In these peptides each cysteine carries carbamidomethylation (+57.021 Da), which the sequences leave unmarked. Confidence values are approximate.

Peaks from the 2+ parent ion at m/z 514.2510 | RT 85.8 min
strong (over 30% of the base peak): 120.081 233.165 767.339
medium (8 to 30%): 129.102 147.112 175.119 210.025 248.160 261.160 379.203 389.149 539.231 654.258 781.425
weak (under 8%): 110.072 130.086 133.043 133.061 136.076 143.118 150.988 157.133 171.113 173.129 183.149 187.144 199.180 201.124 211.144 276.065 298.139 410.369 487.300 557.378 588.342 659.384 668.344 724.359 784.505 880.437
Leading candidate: FIIDCMTK
Confidence: 0.99
Next best: none in contention
PTMs: only the fixed ones
Formula: C45H74N10O13S2
Theoretical neutral mass: 1026.4878 Da
Explained intensity: 74%
Precursor neutral mass: 1026.487 Da
Order not shown by the fragments: none
Annotation: 120.081 (Imm-F), 129.102 (y1-H2O), 130.086 (y1-NH3), 133.043 (Imm-C(cam)), 147.112 (y1), 233.165 (a2), 248.160 (y2), 261.160 (b2), 276.065 (DC internal), 379.203 (y3), 389.149 (IDC internal), 539.231 (y4), 654.258 (y5), 767.339 (y6), 880.437 (y7)

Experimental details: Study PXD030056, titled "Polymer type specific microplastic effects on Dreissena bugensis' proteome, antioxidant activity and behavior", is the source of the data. The sample derives from Dreissena rostriformis bugensis. Recorded for this sample: material: digestive gland. The proteins were cleaved with trypsin. Note that the instrument was Q Exactive HF-X.